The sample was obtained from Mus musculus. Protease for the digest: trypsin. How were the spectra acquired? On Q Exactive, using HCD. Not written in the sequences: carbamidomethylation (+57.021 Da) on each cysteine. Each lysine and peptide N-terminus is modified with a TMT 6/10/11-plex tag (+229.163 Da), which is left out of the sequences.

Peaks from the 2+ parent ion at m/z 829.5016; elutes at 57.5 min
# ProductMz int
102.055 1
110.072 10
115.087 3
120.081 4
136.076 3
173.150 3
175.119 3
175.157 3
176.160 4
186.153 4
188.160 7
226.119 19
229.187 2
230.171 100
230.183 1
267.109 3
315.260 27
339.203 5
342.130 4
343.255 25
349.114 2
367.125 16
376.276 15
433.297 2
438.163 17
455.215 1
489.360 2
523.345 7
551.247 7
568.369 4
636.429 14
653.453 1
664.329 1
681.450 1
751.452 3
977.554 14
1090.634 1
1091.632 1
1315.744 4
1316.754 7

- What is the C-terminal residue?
  Lysine (K)

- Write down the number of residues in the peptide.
  The peptide is 10 residues long.

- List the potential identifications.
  {"IPQLPEDLFK": "99%"}

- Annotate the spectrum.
  102.06 (imm(E)), 120.08 (imm(F)), 230.17 (cleaved tag), 315.26 (a1+), 339.20 (PQL internal), 342.13 (PED internal), 343.26 (b1+), 376.28 (y1+), 455.22 (LPED internal), 523.35 (y2+), 568.37 (b3+), 636.43 (y3+), 653.45 (a4+), 681.45 (b4+), 751.45 (y4+), 977.55 (y6+), 1090.63 (y7+), 1091.63 (y7+ iso1), 1315.74 (y9+)

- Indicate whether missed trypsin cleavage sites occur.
  Zero missed sites.